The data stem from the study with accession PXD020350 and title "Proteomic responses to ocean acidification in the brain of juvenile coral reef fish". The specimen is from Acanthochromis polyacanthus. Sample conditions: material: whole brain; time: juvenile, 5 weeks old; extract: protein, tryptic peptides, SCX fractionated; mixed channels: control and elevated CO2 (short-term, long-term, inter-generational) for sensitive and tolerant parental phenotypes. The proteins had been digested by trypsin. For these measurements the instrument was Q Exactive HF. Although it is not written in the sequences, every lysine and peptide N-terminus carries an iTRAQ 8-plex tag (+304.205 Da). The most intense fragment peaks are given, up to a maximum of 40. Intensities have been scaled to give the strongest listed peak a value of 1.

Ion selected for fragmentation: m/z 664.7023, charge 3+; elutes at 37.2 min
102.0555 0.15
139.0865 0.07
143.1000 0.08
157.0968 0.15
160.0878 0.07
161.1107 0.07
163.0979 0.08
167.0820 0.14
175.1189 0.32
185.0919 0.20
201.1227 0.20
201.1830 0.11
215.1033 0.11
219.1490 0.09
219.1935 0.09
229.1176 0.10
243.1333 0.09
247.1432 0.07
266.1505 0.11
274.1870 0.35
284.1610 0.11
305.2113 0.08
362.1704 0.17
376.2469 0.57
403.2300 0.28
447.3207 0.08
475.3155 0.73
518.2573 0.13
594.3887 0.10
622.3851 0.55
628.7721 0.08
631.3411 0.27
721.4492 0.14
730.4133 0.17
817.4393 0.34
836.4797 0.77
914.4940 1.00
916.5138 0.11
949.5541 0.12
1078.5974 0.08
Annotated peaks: y8 = 914.4940, b5 = 836.4797, b2 = 475.3155, b1 = 376.2469, b3 = 622.3851, y2 = 274.1870, y7 = 817.4393, y1 = 175.1189, y3 = 403.2300, y5 = 631.3411, int(PS) = 185.0919, int(DL-CO) = 201.1227, int(FVD) = 362.1704, y6 = 730.4133, int(PS-CO) = 157.0968, imm E = 102.0555, b4 = 721.4492, int(PS-H2O) = 167.0820, y4 = 518.2573, b6 = 949.5541, int(PSV-H2O) = 266.1505, int(PSV) = 284.1610, int(VD) = 215.1033, a3 = 594.3887, int(DL) = 229.1176, int(LE) = 243.1333, int(VF-CO) = 219.1490, a2 = 447.3207, b7 = 1078.5974, cleaved tag = 305.2113, int(VF) = 247.1432
Hits: {"AVFVDLEPSVIDEVR": 0.99}
Formula: C83[13C]7H146N21[15N]O28
Mass error: -1.6 ppm
Explained intensity: 91%
Bond coverage: 14 of 14
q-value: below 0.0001
Observed mass: 1991.085 Da
Residues whose order the peaks leave open: none